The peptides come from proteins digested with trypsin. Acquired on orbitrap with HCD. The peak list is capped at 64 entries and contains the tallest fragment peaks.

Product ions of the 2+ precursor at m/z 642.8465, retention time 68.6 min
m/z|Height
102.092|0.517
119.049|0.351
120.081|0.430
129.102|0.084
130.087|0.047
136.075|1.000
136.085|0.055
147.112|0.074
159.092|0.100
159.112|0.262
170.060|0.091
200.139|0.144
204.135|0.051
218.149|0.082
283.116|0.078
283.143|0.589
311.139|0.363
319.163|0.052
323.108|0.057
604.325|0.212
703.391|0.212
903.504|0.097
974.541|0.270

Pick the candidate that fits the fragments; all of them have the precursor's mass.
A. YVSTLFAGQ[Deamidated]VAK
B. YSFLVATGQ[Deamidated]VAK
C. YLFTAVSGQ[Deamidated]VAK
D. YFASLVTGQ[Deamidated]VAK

Option D.

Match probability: 95%
Labelled peaks: 120.08: immonium F; 129.10: y1-H2O; 130.09: y1-NH3; 136.08: immonium Y; 147.11: y1; 200.14: y2-H2O; 218.15: y2; 283.14: a2; 311.14: b2; 604.33: y6; 703.39: y7; 903.50: y9; 974.54: y10